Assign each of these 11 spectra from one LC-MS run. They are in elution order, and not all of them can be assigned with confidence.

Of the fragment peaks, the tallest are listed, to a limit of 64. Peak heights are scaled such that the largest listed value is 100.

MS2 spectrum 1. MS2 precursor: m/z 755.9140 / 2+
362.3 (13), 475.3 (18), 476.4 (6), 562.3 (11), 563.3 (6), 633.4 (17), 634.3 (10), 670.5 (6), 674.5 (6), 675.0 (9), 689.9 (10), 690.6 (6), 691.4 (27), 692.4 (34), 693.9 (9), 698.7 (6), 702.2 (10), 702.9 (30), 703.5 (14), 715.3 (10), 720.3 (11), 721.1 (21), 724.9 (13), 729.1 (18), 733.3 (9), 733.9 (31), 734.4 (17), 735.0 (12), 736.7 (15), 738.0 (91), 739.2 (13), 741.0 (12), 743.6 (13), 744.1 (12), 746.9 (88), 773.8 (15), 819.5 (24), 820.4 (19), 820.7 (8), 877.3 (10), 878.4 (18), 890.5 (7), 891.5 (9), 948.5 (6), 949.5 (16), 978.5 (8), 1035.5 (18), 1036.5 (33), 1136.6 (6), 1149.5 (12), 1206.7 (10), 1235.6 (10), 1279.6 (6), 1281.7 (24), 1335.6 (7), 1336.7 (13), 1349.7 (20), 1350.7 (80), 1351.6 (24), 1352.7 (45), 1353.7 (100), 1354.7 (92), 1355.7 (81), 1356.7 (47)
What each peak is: 691.4 y7, 820.4 y8, 877.3 y9, 948.5 y10, 1035.5 y11, 362.3 b1, 475.3 b2, 562.3 b3, 633.4 b4, 690.6 b5, 819.5 b6, 890.5 b7, 1335.6 b12, 949.5 a8, 1206.7 a11
Leading candidate: (+304.21)-GLSAGEASGTVTR with an M+1 precursor, probability 0.99
Mods: a TMTpro tag on the N-terminus
Bond coverage: 8 of 12
From protein: Uncharacterized protein Q1 colocalized with Q (KY5_6201c, A0A291QHM5)
Protein positions: 111-123
Species: Streptomyces formicae

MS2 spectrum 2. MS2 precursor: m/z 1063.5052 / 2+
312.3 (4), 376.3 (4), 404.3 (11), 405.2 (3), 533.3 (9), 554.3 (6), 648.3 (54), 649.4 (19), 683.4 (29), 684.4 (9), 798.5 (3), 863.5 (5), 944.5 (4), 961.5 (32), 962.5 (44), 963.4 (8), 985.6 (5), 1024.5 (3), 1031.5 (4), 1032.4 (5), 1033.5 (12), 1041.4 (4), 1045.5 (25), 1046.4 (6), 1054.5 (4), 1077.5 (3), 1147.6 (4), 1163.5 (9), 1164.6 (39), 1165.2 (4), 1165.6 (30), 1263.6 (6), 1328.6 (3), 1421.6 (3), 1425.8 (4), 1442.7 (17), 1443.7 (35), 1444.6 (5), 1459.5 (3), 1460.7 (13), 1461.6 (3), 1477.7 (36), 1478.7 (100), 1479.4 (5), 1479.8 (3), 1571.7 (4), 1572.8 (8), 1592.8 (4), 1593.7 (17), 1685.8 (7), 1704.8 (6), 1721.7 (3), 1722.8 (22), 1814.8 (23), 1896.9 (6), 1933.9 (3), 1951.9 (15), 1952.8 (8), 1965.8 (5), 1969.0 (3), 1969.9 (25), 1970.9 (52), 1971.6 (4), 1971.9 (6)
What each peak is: 312.3 y2, 554.3 y4, 683.4 y5, 798.5 y6, 961.5 y7, 1163.5 y9, 1477.7 y13, 1592.8 y14, 1721.7 y15, 404.3 b1, 533.3 b2, 648.3 b3, 863.5 b6, 962.5 b7, 1164.6 b9, 1442.7 b11, 1571.7 b12, 1460.7 y13-NH3, 1704.8 y15-NH3, 944.5 b7-H2O, 1031.5 b8-H2O, 1933.9 b15-NH3, 376.3 a1, 405.2 b1 isotope, 649.4 b3 isotope, 684.4 y5 isotope, 963.4 b7 isotope, 1461.6 y13-NH3 isotope
Leading candidate: (+304.21)-VEDGGTVSDYDEIEHR with an M+1 precursor, probability 0.99
Mods: a TMTpro tag on the N-terminus
Bond coverage: 10 of 15

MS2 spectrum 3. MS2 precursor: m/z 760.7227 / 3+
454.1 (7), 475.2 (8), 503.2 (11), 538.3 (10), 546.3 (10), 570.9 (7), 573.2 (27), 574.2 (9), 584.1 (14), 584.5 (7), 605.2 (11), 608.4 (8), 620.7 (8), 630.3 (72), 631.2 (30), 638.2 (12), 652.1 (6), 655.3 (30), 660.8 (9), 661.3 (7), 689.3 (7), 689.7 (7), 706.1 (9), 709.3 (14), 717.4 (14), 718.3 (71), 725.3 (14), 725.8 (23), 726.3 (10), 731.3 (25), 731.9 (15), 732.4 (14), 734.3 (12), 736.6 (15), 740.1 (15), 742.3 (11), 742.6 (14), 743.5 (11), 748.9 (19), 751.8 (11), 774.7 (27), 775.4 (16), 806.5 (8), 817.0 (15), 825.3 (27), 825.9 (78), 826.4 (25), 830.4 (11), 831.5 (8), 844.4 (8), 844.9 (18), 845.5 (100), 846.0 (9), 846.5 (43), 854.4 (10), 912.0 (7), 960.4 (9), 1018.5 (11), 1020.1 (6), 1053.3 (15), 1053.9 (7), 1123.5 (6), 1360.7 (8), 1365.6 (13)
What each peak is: 573.2 y5, 630.3 y6, 731.3 y7, 830.4 y8, 718.3 y14 2+, 475.2 b2, 546.3 b3, 845.5 b6, 725.3 b12 2+, 775.4 b13 2+, 825.9 b14 2+, 854.4 b15 2+, 1053.3 b19 2+, 652.1 b11-H2O 2+, 844.9 b15-H2O 2+, 574.2 y5 isotope, 631.2 y6 isotope
Leading candidate: (+304.21)-AVALDAPGTGYEVTGPDGER with an M+1 precursor, probability 0.90
Mods: a TMTpro tag on the N-terminus
Bond coverage: 8 of 19
From protein: Adenosylcobinamide kinase (KY5_2157, A0A291Q6Q4)
Protein positions: 108-127
Species: Streptomyces formicae

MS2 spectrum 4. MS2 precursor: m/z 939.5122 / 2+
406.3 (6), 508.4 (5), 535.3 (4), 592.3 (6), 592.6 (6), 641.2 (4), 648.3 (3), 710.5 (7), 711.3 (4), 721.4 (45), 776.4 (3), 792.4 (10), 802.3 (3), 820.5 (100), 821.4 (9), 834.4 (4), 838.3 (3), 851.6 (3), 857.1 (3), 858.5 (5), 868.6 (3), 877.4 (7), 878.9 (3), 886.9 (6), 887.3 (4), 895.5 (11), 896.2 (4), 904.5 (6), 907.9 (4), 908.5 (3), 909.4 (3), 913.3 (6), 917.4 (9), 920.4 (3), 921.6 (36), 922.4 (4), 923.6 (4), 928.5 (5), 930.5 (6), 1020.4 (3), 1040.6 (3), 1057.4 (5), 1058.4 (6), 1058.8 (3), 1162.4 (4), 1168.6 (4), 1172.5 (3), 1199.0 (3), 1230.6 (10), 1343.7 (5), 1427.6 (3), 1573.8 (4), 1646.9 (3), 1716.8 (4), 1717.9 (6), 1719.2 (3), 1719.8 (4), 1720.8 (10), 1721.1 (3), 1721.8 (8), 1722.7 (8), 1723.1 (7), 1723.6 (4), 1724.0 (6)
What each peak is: 508.4 y2, 710.5 y4, 928.5 y6, 1172.5 y8, 406.3 b1, 535.3 b2, 648.3 b3, 820.5 b5, 1020.4 b7, 1040.6 y7-NH3, 802.3 b5-H2O, 792.4 a5, 921.6 a6, 711.3 y4 isotope, 821.4 b5 isotope
Leading candidate: (+304.21)-TEIGDEAFTTGK(+304.21) with an M+1 precursor, probability 0.99
Mods: a TMTpro tag on the N-terminus and a TMTpro tag on K12
Bond coverage: 9 of 11
From protein: Malate synthase (KY5_6603c, A0A291QIT9)
Protein positions: 498-509
Species: Streptomyces formicae

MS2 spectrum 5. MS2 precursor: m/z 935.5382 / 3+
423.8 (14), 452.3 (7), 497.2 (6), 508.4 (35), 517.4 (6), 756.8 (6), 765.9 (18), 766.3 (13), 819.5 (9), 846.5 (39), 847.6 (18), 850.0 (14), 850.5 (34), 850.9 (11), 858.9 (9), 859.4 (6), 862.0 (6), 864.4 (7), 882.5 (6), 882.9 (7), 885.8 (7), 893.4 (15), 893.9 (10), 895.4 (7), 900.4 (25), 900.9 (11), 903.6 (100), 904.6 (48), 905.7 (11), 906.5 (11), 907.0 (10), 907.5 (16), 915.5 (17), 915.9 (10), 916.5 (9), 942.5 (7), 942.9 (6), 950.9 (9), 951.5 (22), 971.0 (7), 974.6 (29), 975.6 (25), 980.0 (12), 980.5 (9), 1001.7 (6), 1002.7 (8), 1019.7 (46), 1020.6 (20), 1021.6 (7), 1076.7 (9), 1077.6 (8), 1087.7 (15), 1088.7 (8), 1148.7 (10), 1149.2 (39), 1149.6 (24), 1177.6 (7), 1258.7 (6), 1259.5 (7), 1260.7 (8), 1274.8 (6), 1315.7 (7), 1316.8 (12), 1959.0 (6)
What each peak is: 508.4 y2, 846.5 y5, 423.8 y5 2+, 903.6 y6, 452.3 y6 2+, 974.6 y7, 1087.7 y8, 864.4 y14 2+, 893.4 y15 2+, 517.4 b2, 819.5 b5, 1019.7 b7, 1076.7 b8, 1315.7 b11, 765.9 b13 2+, 858.9 b14 2+, 915.5 b15 2+, 951.5 b16 2+, 980.0 b17 2+, 1148.7 b20 2+, 1001.7 b7-H2O, 1002.7 b7-NH3, 850.0 b14-H2O 2+, 847.6 y5 isotope, 904.6 y6 isotope, 1020.6 b7 isotope, 1088.7 y8 isotope
Leading candidate: (+304.21)-LVSNTSIGPAANTWLAGPQLGK(+304.21) with an M+1 precursor, probability 0.90
Mods: a TMTpro tag on the N-terminus and a TMTpro tag on K22
Bond coverage: 11 of 21
From protein: Putative secreted protein (KY5_5924c, A0A291QH58)
Protein positions: 366-387
Species: Streptomyces formicae

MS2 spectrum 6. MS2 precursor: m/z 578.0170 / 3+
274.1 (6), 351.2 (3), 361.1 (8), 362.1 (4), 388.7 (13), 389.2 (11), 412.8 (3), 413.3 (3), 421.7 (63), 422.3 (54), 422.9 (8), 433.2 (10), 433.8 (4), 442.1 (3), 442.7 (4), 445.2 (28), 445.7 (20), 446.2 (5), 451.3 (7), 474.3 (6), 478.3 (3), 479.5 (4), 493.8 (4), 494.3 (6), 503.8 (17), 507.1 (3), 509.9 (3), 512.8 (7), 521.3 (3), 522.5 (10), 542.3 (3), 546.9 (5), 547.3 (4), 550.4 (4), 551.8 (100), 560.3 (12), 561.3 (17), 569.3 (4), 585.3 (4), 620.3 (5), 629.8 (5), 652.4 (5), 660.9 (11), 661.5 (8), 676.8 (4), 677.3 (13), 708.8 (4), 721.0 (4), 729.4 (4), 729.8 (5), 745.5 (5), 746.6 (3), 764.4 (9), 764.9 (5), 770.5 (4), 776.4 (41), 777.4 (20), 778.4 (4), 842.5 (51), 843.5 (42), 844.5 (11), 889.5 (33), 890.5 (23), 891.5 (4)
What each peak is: 274.1 y2, 361.1 y3, 474.3 y4, 745.5 y7, 842.5 y8, 421.7 y8 2+, 478.3 y9 2+, 620.3 b3, 776.4 b5, 388.7 b5 2+, 889.5 b6, 445.2 b6 2+, 522.5 b8 2+, 777.4 b5 isotope, 890.5 b6 isotope
Leading candidate: (+304.21)-LDSVGLPGLTLSVR with an M+1 precursor, probability 0.99
Mods: a TMTpro tag on the N-terminus
Bond coverage: 8 of 13
From protein: N-formylglutamate deformylase (KY5_5280, A0A291QFG4)
Protein positions: 29-42
Species: Streptomyces formicae

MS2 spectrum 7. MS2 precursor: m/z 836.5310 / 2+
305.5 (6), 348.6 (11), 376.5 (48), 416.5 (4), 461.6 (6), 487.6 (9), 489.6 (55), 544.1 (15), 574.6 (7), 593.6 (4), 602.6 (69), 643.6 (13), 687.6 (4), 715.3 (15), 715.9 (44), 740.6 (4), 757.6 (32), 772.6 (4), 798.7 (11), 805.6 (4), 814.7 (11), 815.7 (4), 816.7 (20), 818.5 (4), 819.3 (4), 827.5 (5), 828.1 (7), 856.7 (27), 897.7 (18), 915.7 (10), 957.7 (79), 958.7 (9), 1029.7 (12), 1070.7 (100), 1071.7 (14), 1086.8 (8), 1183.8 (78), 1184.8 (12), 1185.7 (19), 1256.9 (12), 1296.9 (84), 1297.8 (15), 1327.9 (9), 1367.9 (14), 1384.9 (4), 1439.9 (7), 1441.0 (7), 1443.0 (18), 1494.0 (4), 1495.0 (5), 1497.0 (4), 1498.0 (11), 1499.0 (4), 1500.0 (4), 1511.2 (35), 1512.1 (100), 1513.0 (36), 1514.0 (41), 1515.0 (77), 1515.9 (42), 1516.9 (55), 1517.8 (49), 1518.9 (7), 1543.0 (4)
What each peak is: 416.5 y4, 487.6 y5, 643.6 y7, 757.6 y8, 856.7 y9, 957.7 y10, 1070.7 y11, 1183.8 y12, 1296.9 y13, 376.5 b1, 489.6 b2, 602.6 b3, 715.9 b4, 816.7 b5, 915.7 b6, 1029.7 b7, 1086.8 b8, 1185.7 b9, 1256.9 b10, 1327.9 b11, 1384.9 b12, 1498.0 b13, 740.6 y8-NH3, 798.7 b5-H2O, 897.7 b6-H2O, 1367.9 b12-NH3, 348.6 a1, 461.6 a2, 574.6 a3, 687.6 a4, 958.7 y10 isotope, 1071.7 y11 isotope, 1184.8 y12 isotope, 1297.8 y13 isotope, 1499.0 b13 isotope
Leading candidate: (+304.21)-ALLLTVNGVAAGLR, probability 0.90
Mods: a TMTpro tag on the N-terminus
Mass error: +6.4 ppm
Bond coverage: 13 of 13
From protein: Phosphoenolpyruvate carboxylase (ppc, A0A291Q9V6)
Protein positions: 901-914
Species: Streptomyces formicae

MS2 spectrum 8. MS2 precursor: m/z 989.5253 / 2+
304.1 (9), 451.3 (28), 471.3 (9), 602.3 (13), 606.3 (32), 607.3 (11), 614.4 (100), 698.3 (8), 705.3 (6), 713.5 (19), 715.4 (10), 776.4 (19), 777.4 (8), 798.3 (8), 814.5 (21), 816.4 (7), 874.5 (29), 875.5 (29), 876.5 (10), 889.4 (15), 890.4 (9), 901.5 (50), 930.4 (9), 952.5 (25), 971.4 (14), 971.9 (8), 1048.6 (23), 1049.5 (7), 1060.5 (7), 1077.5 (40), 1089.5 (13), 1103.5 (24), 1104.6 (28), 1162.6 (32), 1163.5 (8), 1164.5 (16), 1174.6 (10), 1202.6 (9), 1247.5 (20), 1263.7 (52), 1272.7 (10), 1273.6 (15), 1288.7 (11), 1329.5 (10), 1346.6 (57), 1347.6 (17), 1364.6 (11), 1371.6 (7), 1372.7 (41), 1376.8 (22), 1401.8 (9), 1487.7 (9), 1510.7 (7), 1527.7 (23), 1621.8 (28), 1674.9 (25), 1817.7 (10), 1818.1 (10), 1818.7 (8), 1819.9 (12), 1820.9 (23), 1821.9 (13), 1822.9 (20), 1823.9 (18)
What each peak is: 304.1 y2, 874.5 y8, 1272.7 y12, 1371.6 y13, 606.3 b3, 705.3 b4, 776.4 b5, 889.4 b6, 1103.5 b8, 1174.6 b9, 1487.7 b12, 971.4 y9-H2O or b7-NH3, 607.3 b3 isotope, 777.4 b5 isotope, 890.4 b6 isotope
Leading candidate: (+304.21)-GEDVALVDALLSADER with an M+1 precursor, probability 0.70; alternatively another sequence or form, probability 0.30

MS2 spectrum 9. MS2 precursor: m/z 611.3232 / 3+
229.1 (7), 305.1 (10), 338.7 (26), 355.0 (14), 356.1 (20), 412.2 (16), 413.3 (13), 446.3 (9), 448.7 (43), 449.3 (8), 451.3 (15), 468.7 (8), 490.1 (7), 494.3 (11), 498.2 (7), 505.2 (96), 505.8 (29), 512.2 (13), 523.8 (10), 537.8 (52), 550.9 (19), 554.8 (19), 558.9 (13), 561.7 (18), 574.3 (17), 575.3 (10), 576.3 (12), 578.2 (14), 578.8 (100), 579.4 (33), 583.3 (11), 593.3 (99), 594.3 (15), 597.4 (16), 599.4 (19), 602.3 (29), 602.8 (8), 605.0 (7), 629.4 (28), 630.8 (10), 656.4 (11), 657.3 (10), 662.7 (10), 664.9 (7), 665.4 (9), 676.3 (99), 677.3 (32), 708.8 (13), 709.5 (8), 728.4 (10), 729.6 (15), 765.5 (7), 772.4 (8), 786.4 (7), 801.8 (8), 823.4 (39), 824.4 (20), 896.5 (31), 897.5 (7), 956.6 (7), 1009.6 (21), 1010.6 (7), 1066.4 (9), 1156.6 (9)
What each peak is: 676.3 y6, 338.7 y6 2+, 823.4 y7, 412.2 y7 2+, 468.7 y8 2+, 896.5 b5, 448.7 b5 2+, 1009.6 b6, 505.2 b6 2+, 1156.6 b7, 578.8 b7 2+, 772.4 b11 2+, 677.3 y6 isotope, 824.4 y7 isotope, 897.5 b5 isotope, 1010.6 b6 isotope
Leading candidate: (+304.21)-N(+0.98)EIYALFPAFADR, probability 0.85; alternatively another sequence or form, probability 0.15
Mods: a TMTpro tag on the N-terminus and deamidation on N1
Mass error: +0.0 ppm
Bond coverage: 4 of 12

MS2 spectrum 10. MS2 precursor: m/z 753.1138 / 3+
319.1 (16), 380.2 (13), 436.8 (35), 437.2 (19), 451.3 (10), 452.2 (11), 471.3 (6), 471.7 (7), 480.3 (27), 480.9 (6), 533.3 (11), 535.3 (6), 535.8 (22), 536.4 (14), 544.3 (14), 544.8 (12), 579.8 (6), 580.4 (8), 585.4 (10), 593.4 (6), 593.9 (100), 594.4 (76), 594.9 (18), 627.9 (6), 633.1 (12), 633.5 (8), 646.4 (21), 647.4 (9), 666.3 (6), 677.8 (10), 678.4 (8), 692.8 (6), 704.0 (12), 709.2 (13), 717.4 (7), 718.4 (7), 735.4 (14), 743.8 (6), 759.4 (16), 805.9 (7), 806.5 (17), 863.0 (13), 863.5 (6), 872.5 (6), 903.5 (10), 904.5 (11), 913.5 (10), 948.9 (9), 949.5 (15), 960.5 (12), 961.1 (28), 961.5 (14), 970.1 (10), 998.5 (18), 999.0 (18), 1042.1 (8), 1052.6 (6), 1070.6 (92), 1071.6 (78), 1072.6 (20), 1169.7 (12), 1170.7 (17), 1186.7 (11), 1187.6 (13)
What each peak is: 319.1 y3, 533.3 y5, 1070.6 y10, 535.8 y10 2+, 1169.7 y11, 692.8 y13 2+, 759.4 b6, 872.5 b7, 436.8 b7 2+, 1186.7 b10, 593.9 b10 2+, 863.0 b15 2+, 913.5 b16 2+, 970.1 b17 2+, 1042.1 b19 2+, 1052.6 y10-H2O, 633.5 b11-H2O 2+, 646.4 y6 or b5, 806.5 y15 2+ or b14 2+, 1071.6 y10 isotope
Leading candidate: (+304.21)-AAAGALLSQVPEVVITLGSR with an M+1 precursor, probability 0.85; alternatively another sequence or form, probability 0.15
Mods: a TMTpro tag on the N-terminus
Bond coverage: 8 of 19
From protein: Ribokinase (rbsK, A0A291Q6A7)
Protein positions: 201-220
Species: Streptomyces formicae

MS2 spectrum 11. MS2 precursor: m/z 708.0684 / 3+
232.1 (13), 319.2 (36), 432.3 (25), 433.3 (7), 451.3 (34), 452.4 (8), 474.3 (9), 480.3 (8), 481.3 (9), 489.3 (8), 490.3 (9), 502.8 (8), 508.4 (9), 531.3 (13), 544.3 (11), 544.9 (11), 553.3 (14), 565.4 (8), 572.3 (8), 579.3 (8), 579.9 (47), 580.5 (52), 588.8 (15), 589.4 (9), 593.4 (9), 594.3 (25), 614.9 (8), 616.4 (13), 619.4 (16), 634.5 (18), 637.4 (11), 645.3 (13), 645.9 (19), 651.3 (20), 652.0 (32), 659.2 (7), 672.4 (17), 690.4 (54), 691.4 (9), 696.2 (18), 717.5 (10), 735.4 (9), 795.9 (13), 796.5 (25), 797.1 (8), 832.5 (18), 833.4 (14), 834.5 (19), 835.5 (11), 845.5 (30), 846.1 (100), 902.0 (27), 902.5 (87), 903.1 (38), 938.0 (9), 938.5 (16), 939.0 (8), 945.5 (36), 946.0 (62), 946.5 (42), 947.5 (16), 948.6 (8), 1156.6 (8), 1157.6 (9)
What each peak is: 232.1 y2, 319.2 y3, 432.3 y4, 531.3 y5, 717.5 y6, 832.5 y7, 735.4 b4, 834.5 b5, 502.8 b7 2+, 553.3 b8 2+, 588.8 b9 2+, 645.9 b10 2+, 795.9 b12 2+, 845.5 b13 2+, 902.5 b14 2+, 946.0 b15 2+, 1156.6 y11-H2O, 1157.6 y11-NH3, 544.3 b8-H2O 2+, 579.9 b9-H2O 2+, 433.3 y4 isotope, 835.5 b5 isotope
Leading candidate: (+304.21)-LSTEVLGTALDWVLSGR with an M+1 precursor, probability 0.90
Mods: a TMTpro tag on the N-terminus
Bond coverage: 11 of 16
From protein: Serine/threonine-protein kinase PknG (KY5_2808, A0A291Q8I0)
Protein positions: 760-776
Species: Streptomyces formicae

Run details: Biological source: Streptomyces formicae. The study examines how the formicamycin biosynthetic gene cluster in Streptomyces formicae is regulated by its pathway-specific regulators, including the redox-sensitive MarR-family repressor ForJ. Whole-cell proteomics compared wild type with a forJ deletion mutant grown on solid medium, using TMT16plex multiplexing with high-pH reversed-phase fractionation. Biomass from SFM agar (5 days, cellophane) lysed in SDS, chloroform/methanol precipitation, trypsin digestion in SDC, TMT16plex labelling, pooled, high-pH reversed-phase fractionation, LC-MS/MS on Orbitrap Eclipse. Recorded for this sample: material: whole-cell biomass; medium: SFM agar; time: 5 days growth. Proteins were subjected to digestion with trypsin. Instrument = Orbitrap Eclipse; fragmentation = CID. The fragment scans are low resolution (about ±0.5 m/z).